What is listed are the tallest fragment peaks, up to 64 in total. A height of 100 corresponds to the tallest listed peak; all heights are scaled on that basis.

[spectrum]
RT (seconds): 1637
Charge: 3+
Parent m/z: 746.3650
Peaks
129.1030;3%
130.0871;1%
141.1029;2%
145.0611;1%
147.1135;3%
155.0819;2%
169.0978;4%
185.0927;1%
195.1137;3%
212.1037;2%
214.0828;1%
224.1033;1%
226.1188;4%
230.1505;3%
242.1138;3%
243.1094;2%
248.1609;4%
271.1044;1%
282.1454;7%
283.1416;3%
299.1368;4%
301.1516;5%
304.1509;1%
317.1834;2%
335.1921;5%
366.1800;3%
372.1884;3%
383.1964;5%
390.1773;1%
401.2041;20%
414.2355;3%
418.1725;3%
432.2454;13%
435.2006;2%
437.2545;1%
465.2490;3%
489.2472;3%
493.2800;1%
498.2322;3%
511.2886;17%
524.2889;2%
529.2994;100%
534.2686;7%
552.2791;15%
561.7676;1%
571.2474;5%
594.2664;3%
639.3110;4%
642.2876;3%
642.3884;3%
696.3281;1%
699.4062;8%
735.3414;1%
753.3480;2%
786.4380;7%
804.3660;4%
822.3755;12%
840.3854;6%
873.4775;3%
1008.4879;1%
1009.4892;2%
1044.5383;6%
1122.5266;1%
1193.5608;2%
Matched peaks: 147.1135 is y(1)+, 248.1609 is y(2)+, 335.1921 is y(3)+, 432.2454 is y(4)+, 529.2994 is y(5)+, 642.3884 is y(6)+, 699.4062 is y(7)+, 786.4380 is y(8)+, 873.4775 is y(9)+, 1044.5383 is y(12)+, 185.0927 is b(2)+, 242.1138 is b(3)+, 299.1368 is b(4)+, 552.2791 is b(7)+, 639.3110 is b(8)+, 696.3281 is b(9)+, 753.3480 is b(10)+, 840.3854 is b(11)+, 1008.4879 is b(13)+, 1122.5266 is b(15)+, 1193.5608 is b(16)+, 129.1030 is y(1)-H2O+, 130.0871 is y(1)-NH3+, 230.1505 is y(2)-H2O+, 317.1834 is y(3)-H2O+, 414.2355 is y(4)-H2O+, 511.2886 is y(5)-H2O+, 224.1033 is b(3)-H2O+, 435.2006 is b(6)-H2O+, 534.2686 is b(7)-H2O+, 735.3414 is b(10)-H2O+, 822.3755 is b(11)-H2O+, 141.1029 is PA-CO internal, 145.0611 is SG internal, 155.0819 is PG internal, 169.0978 is PA internal, 195.1137 is PP internal, 212.1037 is PGG internal, 226.1188 is PAG internal, 243.1094 is GGAG internal, 282.1454 is PPS internal, 283.1416 is PAGG internal, 301.1516 is GVSG internal, 366.1800 is PGGPG internal, 383.1964 is PPST internal, 465.2490 is PGGPGV internal
Match: SPGGPGVSGGSPAGGAGGGSSGLPPSTK, 99%
PTMs: none
Theoretical neutral mass: 2236.0720 Da
Precursor error: +0.5 ppm
Bonds covered: 20 of 27
Protein's organism: Homo sapiens

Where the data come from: The sample comes from Homo sapiens. Fragmentation: HCD.